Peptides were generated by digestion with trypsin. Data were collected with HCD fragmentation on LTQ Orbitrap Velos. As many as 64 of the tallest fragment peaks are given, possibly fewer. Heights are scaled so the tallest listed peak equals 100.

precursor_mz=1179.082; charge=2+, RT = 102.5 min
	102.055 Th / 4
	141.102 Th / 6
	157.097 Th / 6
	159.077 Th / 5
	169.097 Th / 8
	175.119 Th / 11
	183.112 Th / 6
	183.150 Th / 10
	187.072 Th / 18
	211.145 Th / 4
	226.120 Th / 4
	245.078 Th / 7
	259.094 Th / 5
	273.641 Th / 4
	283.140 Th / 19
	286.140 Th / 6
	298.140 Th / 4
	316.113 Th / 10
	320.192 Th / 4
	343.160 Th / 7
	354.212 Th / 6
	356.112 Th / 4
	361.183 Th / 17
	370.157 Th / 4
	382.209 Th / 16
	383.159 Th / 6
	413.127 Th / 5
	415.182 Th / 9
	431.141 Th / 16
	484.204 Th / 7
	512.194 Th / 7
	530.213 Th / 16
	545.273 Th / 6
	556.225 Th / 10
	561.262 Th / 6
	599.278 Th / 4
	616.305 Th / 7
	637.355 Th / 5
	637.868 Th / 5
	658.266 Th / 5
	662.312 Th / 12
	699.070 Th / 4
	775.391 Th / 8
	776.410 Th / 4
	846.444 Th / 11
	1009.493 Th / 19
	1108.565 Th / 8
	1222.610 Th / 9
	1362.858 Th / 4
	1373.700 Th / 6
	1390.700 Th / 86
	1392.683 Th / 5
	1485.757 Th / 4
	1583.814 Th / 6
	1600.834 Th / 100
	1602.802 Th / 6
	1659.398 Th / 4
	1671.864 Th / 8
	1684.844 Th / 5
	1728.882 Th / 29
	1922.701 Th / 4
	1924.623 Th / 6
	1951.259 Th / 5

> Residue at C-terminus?
Arginine (R).

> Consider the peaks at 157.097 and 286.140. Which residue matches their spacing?
The distance between the peaks is 129.043, which fits the residue mass of glutamate (E), 129.043.

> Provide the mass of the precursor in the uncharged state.
By the relation M = (m/z − 1.00728) × 2, M is 2356.149 Da.

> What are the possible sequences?
#1 VGEEDVGAPIPANVYALTAEGER: 99%

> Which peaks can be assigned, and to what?
y15 = 1600.83, y13 = 1390.70, y17 = 1728.88, y9 = 1009.49, internal PAN = 283.14, internal GE = 187.07, y3 = 361.18, internal GEED = 431.14, b5 = 530.21, internal PANV = 382.21, y6 = 662.31, y1 = 175.12, internal GEE = 316.11, internal PI-CO = 183.15, y11 = 1222.61, b4 = 415.18, internal AP = 169.10, y16 = 1671.86, y7 = 775.39, y10 = 1108.57, b5-H2O = 512.19, internal DVGA = 343.16, internal ED = 245.08, internal PANVYA = 616.31, b2 = 157.10, y15-NH3 = 1583.81, y5 = 561.26, b3 = 286.14, internal AP-CO = 141.10, internal PANVY = 545.27, internal GE-CO = 159.08, internal EE = 259.09, internal GAP = 226.12, imm(E) = 102.06, y14-H2O = 1485.76, internal PI = 211.15